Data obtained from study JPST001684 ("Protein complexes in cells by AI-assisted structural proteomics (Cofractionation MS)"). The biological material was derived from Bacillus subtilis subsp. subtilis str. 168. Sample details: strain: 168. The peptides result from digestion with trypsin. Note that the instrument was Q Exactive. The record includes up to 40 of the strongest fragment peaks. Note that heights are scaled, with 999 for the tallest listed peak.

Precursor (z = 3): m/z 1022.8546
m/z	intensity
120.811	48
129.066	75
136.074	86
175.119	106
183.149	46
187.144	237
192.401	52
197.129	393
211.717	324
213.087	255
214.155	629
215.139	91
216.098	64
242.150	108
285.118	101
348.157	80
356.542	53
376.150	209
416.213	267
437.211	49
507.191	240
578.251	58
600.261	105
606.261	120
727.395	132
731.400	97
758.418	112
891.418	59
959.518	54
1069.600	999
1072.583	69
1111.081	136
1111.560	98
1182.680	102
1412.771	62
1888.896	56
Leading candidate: QLPDYMVPAYFTEVTEIPLTPSGKVDR
Conf.: 60%
Close rivals: none close
Peak annotations:
1069.600,y10
214.155,a2
197.129,VP internal
213.087,PD internal
507.191,PDYM internal
187.144,LT-CO internal
376.150,PDY internal
606.261,PDYMV internal
758.418,y7
242.150,b2
175.119,y1
600.261,b5-NH3
1182.680,y11
215.139,LT internal
136.074,Y immonium
1412.771,y13